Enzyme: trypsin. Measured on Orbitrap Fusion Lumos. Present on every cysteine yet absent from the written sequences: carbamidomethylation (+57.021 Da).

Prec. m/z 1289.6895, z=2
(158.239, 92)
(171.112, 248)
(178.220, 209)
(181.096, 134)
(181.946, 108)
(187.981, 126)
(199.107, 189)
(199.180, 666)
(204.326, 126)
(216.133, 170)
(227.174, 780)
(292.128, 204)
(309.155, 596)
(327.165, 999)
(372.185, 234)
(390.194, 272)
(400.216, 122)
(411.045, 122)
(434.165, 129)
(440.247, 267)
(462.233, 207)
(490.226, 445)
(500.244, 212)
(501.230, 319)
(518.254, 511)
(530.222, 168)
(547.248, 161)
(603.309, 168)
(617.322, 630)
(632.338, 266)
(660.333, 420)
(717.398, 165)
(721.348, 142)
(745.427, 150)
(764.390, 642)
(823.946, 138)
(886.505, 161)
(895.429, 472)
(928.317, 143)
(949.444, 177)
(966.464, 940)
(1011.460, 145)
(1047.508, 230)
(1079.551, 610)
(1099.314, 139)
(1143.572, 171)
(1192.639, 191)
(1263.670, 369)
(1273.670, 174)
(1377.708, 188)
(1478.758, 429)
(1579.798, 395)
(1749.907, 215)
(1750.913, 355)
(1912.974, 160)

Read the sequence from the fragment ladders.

Neutral precursor mass: 2577.364 Da, from m/z 1289.6895 at charge 2+.

Reading the y ions from the C-terminus, with water plus a proton (19.018) as the start:
y(n) 390.194: +371.176 = a stretch that the mass alone does not identify
y(n) 518.254: +128.060 = Q
y(n) 617.322: +99.068 = V
y(n) 764.390: +147.068 = F
y(n) 895.429: +131.039 = M
y(n) 966.464: +71.035 = A
y(n) 1079.551: +113.087 = L/I
y(n) 1192.639: +113.088 = L/I
y(n) 1263.670: +71.031 = A
y(n) 1377.708: +114.038 = N
y(n) 1478.758: +101.050 = T
y(n) 1579.798: +101.040 = T
y(n) 1749.907: +170.109 = a gap (could be A + V, or G + L/I, in either order)
y(n) 1912.974: +163.067 = Y
From: last y ion; to: whole peptide (MH+); difference: 665.40 = a stretch that the mass alone does not identify

b series | from N-terminus | start H+ (1.007):
b2 227.174: +226.167 = perhaps L/I + L/I
b(n) 886.505: +659.331 = a stretch that the mass alone does not identify

Between the cleavages of b 227.174 and y 1912.974, by the precursor mass: 439.23 = a stretch that the mass alone does not identify
Between the cleavages of b 886.505 and y 1749.907, by the precursor mass: 57.03 = G
Between the cleavages of b 886.505 and y 1579.798, by the precursor mass: 113.08 = L/I

The steps fix <gap 226.167><gap 439.23>YGLTTNALLAMFVQ<gap 371.176>, where a mass stands for residues that they leave open. Any L could be I.

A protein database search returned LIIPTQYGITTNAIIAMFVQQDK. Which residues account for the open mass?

Gap 226.167 -> LI (226.168)
Gap 439.23 -> IPTQ (439.243)
Gap 371.176 -> QDK (371.180)
Whole peptide: calculated 2577.388 Da, measured 2577.364.

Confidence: near certain, 99%
Marked peaks:
- 390.194: y3
- 518.254: y4
- 617.322: y5
- 764.390: y6
- 895.429: y7
- 966.464: y8
- 1079.551: y9
- 1192.639: y10
- 1263.670: y11
- 632.338: y11++
- 1377.708: y12
- 1478.758: y13
- 1579.798: y14
- 1749.907: y16
- 1912.974: y17
- 227.174: b2
- 886.505: b8
- 372.185: y3-H2O
- 500.244: y4-H2O
- 501.230: y4-NH3
- 949.444: y8-NH3
- 199.180: a2
- 171.112: int. GI
- 181.096: int. PT-H2O
- 199.107: int. PT
- 292.128: int. QY
- 309.155: int. PTQ-H2O
- 327.165: int. PTQ
- 400.216: int. TNAI
- 440.247: int. IPTQ
- 462.233: int. QYGI
- 490.226: int. PTQY
- 547.248: int. PTQYG
- 660.333: int. PTQYGI
- 1750.913: y16 isotope